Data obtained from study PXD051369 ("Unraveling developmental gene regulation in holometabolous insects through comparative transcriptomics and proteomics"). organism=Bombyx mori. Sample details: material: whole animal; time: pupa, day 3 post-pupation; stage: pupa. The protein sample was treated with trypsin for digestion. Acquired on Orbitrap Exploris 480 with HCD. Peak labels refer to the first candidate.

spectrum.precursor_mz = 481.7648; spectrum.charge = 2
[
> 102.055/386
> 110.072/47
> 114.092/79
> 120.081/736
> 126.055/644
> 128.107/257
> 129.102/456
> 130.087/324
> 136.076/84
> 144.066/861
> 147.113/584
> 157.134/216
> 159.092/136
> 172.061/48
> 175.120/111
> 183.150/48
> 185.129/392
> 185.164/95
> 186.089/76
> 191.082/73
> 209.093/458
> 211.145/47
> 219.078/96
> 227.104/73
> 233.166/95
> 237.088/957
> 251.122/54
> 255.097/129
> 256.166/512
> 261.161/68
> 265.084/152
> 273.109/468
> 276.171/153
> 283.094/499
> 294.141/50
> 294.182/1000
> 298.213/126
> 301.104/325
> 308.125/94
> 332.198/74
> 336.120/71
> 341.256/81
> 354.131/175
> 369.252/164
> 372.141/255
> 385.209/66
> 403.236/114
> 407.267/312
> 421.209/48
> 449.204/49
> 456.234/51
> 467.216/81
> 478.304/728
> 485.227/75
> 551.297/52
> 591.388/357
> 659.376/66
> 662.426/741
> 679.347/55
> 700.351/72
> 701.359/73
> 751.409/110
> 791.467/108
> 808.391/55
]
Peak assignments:
102.055 imm(E)
120.081 imm(F)
129.102 y_1-H2O
130.087 y_1-NH3
144.066 a_1
147.113 y_1
157.134 internal AI-CO
172.061 b_1
185.129 internal AI
233.166 internal LF-CO
256.166 internal AIA
261.161 internal LF
273.109 a_2
276.171 y_2-H2O
283.094 b_2-H2O
294.182 y_2
298.213 internal IAL
301.104 b_2
332.198 internal ALF
354.131 b_3-H2O
369.252 internal AIAL
372.141 b_3
385.209 internal EAIA
407.267 y_3
467.216 b_4-H2O
478.304 y_4
485.227 b_4
591.388 y_5
662.426 y_6
791.467 y_7
Candidate peptides:
#1 (ac)-EEAIALFK, probability 0.80
Neutral mass: 961.515 Da